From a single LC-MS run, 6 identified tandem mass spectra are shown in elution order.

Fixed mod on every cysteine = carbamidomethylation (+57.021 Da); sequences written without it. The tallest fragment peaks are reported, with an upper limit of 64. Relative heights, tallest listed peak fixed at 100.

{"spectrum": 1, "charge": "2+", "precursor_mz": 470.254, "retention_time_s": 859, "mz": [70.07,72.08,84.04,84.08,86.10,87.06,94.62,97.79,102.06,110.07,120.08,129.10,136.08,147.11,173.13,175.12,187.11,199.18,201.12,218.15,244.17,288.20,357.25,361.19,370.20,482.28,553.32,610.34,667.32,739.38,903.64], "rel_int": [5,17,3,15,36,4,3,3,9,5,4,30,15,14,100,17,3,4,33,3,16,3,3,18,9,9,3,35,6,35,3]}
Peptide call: SLEGAGHLR (99%)
Fragment annotation: 84.04 imm. E-H2O; 86.10 imm. L/I; 102.06 imm. E; 110.07 imm. H; 173.13 a2; 175.12 y1; 201.12 b2; 288.20 y2; 361.19 y7-H2O^2; 370.20 y7^2; 482.28 y4; 553.32 y5; 610.34 y6; 739.38 y7

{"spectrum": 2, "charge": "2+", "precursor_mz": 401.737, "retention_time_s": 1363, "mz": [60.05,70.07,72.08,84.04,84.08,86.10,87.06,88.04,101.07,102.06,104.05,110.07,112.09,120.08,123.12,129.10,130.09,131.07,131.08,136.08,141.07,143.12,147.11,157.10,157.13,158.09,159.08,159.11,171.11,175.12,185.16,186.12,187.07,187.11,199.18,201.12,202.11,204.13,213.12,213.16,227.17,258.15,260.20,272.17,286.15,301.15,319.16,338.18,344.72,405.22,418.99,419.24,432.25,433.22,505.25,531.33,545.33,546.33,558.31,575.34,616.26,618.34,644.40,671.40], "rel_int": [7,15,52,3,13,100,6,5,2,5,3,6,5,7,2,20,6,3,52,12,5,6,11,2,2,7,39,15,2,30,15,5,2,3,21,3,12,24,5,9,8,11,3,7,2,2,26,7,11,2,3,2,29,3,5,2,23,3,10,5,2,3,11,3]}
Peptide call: SAVIIDGK (99%)
Fragment annotation: 60.05 a1; 72.08 imm. V; 84.08 imm. K-NH3; 86.10 imm. L/I; 88.04 imm. D; 129.10 y1-H2O; 130.09 y1-NH3; 131.08 a2; 141.07 b2-H2O; 143.12 internal-AV-CO; 147.11 y1; 159.08 b2; 171.11 internal-AV; 185.16 internal-VI-CO; 186.12 y2-H2O; 187.11 y2-NH3; 199.18 internal-II-CO; 204.13 y2; 213.16 internal-VI; 227.17 internal-II; 258.15 b3; 301.15 y3-H2O; 319.16 y3; 432.25 y4; 545.33 y5; 644.40 y6

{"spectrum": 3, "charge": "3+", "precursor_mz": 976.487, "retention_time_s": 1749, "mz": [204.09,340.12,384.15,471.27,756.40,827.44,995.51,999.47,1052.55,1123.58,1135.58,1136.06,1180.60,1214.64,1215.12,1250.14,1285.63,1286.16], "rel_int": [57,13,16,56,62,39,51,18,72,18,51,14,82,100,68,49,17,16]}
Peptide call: GGGDAAAGTGGARPGVAGAGPAAGAGPAAGVEPAQR (90%)
Fragment annotation: 340.12 b5-H2O; 471.27 y4; 756.40 y7; 827.44 y8; 995.51 y10; 999.47 b13; 1052.55 y11; 1123.58 y12; 1135.58 y27^2; 1180.60 y13; 1214.64 y29^2; 1250.14 y30^2

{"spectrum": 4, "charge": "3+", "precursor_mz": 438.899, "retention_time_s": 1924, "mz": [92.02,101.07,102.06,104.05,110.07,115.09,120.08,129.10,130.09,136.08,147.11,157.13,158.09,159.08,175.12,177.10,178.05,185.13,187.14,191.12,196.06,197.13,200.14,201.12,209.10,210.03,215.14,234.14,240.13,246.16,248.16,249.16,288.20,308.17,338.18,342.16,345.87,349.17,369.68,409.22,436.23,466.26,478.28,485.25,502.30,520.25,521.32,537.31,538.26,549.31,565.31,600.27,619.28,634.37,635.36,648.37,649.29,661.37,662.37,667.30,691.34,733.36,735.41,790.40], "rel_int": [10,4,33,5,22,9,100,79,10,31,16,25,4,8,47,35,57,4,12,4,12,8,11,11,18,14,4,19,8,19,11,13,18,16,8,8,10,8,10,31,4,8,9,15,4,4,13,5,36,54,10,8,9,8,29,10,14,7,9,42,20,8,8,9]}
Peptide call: AHVLGAVEEYAR (99%)
Fragment annotation: 102.06 imm. E; 110.07 imm. H; 136.08 imm. Y; 158.09 y1-NH3; 175.12 y1; 209.10 b2; 246.16 y2; 308.17 b3; 409.22 y3; 478.28 b5; 520.25 y4-H2O; 521.32 a6; 538.26 y4; 549.31 b6; 648.37 b7; 649.29 y5-H2O; 667.30 y5

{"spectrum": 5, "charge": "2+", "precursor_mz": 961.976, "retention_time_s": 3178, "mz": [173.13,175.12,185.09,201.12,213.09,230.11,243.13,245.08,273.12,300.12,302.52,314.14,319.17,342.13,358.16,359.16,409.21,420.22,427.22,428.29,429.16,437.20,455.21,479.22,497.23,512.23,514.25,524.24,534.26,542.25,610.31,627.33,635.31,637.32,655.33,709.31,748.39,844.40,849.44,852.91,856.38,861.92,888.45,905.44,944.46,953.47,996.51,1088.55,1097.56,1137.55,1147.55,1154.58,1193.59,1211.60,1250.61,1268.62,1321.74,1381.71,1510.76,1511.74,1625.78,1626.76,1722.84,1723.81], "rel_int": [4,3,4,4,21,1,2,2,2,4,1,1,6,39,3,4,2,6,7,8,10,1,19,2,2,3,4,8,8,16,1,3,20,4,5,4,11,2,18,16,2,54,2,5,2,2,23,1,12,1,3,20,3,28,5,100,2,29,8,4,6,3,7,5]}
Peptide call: ISPDELGGGTFTLTNTGSR (99%)
Fragment annotation: 173.13 a2; 175.12 y1; 185.09 internal-SP; 201.12 b2; 213.09 internal-PD; 243.13 internal-EL; 245.08 internal-DE; 273.12 internal-NTG; 300.12 internal-SPD; 319.17 y3; 342.13 internal-PDE; 358.16 internal-DEL; 420.22 y4; 429.16 internal-SPDE; 455.21 internal-PDEL; 512.23 internal-PDELG; 514.25 a5; 524.24 b5-H2O; 534.26 y5; 542.25 b5; 627.33 a6; 635.31 y6; 637.32 b6-H2O; 655.33 b6; 748.39 y7; 849.44 y8; 852.91 y17-H2O^2; 861.92 y17^2; 905.44 y18^2; 953.47 prec-NH3^2; 996.51 y9; 1097.56 y10; 1137.55 y11-NH3; 1154.58 y11; 1193.59 y12-H2O; 1211.60 y12; 1250.61 y13-H2O; 1268.62 y13; 1381.71 y14; 1510.76 y15; 1625.78 y16; 1722.84 y17

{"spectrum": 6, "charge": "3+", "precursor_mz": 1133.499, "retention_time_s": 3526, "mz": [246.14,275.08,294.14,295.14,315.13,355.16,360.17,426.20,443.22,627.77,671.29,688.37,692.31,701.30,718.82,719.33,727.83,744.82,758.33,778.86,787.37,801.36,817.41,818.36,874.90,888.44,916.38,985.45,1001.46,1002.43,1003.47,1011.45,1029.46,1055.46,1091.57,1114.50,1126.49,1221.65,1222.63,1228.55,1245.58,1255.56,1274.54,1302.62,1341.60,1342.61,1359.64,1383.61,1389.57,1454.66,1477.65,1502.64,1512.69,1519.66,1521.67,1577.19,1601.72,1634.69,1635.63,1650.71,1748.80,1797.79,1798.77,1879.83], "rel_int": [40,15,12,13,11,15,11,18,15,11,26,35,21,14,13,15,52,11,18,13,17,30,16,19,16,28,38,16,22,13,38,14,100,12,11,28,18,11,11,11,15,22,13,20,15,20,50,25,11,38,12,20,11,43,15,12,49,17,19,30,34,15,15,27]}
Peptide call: LSQGDYDHLPEQAFFMCGGIEDAEKNAENL (99%)
Fragment annotation: 246.14 y2; 275.08 internal-CGG; 295.14 internal-FF; 315.13 internal-NAE; 355.16 internal-PEQ; 426.20 internal-PEQA; 443.22 internal-AEKN; 688.37 y6; 692.31 b12^2; 718.82 b13-H2O^2; 719.33 b13-H2O^2 M+1; 727.83 b13^2; 801.36 b14^2; 817.41 y7; 874.90 b15^2; 888.44 y8; 916.38 b8; 985.45 y9-H2O; 1003.47 y9; 1011.45 b9-H2O; 1029.46 b9; 1114.50 y10-H2O; 1245.58 y11; 1255.56 b11; 1302.62 y12; 1342.61 y13-NH3; 1359.64 y13; 1383.61 b12; 1454.66 b13; 1502.64 y14-NH3; 1519.66 y14; 1577.19 b28^2; 1601.72 b14; 1634.69 y29-NH3^2; 1650.71 y15; 1748.80 b15; 1797.79 y16; 1879.83 b16

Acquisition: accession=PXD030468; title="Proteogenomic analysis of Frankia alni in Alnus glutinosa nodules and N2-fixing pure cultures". organism=Frankia alni. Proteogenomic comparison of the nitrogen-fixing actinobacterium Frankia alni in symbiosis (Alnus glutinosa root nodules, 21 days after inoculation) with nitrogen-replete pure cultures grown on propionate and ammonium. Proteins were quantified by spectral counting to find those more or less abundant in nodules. Sample conditions: strain: ACN14a. Digestion protease: trypsin. Acquired on Q Exactive HF.